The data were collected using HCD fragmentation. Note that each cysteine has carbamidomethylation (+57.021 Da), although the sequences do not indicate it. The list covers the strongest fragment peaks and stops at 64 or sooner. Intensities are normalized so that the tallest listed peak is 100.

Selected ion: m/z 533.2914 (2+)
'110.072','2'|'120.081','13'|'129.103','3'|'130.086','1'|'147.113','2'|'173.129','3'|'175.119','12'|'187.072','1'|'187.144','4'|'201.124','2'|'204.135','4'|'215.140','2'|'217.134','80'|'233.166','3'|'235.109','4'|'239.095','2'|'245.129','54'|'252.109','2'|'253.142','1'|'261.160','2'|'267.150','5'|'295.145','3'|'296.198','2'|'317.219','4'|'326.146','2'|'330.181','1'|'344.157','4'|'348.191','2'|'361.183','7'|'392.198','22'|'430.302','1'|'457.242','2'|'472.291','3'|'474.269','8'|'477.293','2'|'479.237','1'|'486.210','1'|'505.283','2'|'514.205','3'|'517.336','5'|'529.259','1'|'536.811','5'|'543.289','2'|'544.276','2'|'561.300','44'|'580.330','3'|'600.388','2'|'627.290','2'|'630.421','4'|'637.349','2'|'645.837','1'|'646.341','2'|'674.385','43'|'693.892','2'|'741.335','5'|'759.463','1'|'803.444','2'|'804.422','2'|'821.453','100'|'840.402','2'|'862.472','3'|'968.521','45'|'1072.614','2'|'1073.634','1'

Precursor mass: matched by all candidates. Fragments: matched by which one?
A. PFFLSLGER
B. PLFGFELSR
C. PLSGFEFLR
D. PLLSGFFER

Best fit: A
Matched ions (b and y): 10 for A, 3 for B, 2 for C and 2 for D.

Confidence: high, 99%
Peak labels: 120.081 immonium F, 173.129 int(LS-CO), 175.119 y1+, 187.072 int(GE), 201.124 int(LS), 217.134 a2+, 233.166 int(FL-CO), 245.129 b2+, 261.160 int(FL), 267.150 int(FF-CO), 295.145 int(FF), 330.181 int(FLS-H2O), 344.157 y3-NH3+, 348.191 int(FLS), 361.183 y3+, 392.198 b3+, 457.242 y4-NH3+, 474.269 y4+, 505.283 b4+, 543.289 y5-H2O+, 544.276 y5-NH3+, 561.300 y5+, 674.385 y6+, 803.444 y7-H2O+, 804.422 y7-NH3+, 821.453 y7+, 968.521 y8+